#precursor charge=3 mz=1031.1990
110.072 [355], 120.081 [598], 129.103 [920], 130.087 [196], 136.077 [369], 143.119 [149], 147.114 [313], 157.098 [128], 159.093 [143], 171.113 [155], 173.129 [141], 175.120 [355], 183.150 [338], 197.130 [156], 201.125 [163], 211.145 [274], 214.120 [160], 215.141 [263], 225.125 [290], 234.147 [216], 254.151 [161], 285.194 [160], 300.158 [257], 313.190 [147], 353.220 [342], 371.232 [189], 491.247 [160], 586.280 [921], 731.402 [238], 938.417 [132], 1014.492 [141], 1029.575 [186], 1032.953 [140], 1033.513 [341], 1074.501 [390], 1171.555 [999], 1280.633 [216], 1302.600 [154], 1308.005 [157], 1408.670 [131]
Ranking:
- GVGVISASPLAM[+15.9949]GLLTEAGAPEWHPASSELK: 0.60
- something unlisted: 0.40
Observed mass: 3090.575 Da
Interpreted peaks:
110.072 [355] imm H, 120.081 [598] unassigned, 129.103 [920] a2, 130.087 [196] y1-NH3, 136.077 [369] unassigned, 143.119 [149] unassigned, 147.114 [313] y1, 157.098 [128] b2, 159.093 [143] imm W, 171.113 [155] unassigned, 173.129 [141] unassigned, 175.120 [355] unassigned, 183.150 [338] unassigned, 197.130 [156] unassigned, 201.125 [163] unassigned, 211.145 [274] unassigned, 214.120 [160] b3, 215.141 [263] unassigned, 225.125 [290] unassigned, 234.147 [216] unassigned, 254.151 [161] unassigned, 285.194 [160] a4, 300.158 [257] unassigned, 313.190 [147] b4, 353.220 [342] unassigned, 371.232 [189] y3-H2O, 491.247 [160] unassigned, 586.280 [921] unassigned, 731.402 [238] y7, 938.417 [132] unassigned, 1014.492 [141] unassigned, 1029.575 [186] unassigned, 1032.953 [140] unassigned, 1033.513 [341] unassigned, 1074.501 [390] unassigned, 1171.555 [999] unassigned, 1280.633 [216] y11, 1302.600 [154] unassigned, 1308.005 [157] unassigned, 1408.670 [131] unassigned

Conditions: Proteins were digested with trypsin. Fragmentation was carried out by HCD.